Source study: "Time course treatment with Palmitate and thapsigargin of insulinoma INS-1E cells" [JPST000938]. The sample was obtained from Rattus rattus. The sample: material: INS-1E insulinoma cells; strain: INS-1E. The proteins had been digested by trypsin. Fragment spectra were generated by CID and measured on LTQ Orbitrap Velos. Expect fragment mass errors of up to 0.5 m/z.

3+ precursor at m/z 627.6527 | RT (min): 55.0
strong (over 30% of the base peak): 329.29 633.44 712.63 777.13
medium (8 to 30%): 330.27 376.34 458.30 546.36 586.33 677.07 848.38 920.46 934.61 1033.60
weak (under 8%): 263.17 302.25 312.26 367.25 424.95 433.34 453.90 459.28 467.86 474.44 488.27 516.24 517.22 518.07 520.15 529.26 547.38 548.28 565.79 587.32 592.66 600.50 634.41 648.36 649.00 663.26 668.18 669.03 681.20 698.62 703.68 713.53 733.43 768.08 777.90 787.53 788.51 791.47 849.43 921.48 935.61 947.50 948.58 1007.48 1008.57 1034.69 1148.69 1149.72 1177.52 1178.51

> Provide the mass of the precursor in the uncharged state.
In daltons, 1879.936, from (m/z − 1.00728) × 3.

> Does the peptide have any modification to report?
Yes, specifically an iTRAQ 8-plex tag on the N-terminus and oxidation on M10.

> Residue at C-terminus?
R (arginine).

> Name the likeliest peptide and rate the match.
1. (itraq8)-AGLSPGFVDM(ox)GAEPGR (almost certain)

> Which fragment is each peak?
mz,ion
777.13,b13 2+
329.29,y3
633.44,b4
712.63,b12 2+
458.30,y4
546.36,b3
586.33,y6
848.38,y8
677.07,b11 2+
934.61,b7
1033.60,b8
376.34,b1
634.41,b4 13C
733.43,y7
849.43,y8 13C
935.61,b7 13C
787.53,b6
529.26,y5
648.36,b10 2+
1034.69,b8 13C
424.95,y8 2+
459.28,y4 13C
474.44,y9 2+
547.38,b3 13C
947.50,y9
587.32,y6 13C
1148.69,b9
433.34,b2
1149.72,b9 13C
788.51,b6 13C
948.58,y9 13C

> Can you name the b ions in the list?
b1, b2, b3, b4, b6, b7, b8, b9, b10, b11, b12 and b13.

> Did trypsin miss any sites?
Missed cleavages: none.

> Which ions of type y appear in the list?
y3, y4, y5, y6, y7, y8 and y9.

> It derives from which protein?
1-acylglycerol-3-phosphate O-acyltransferase 7 (Lysophosphatidic acid acyltransferase, eta) (Predicted) (Lpcat4, A6HP43, Rattus norvegicus), residues 336 to 351.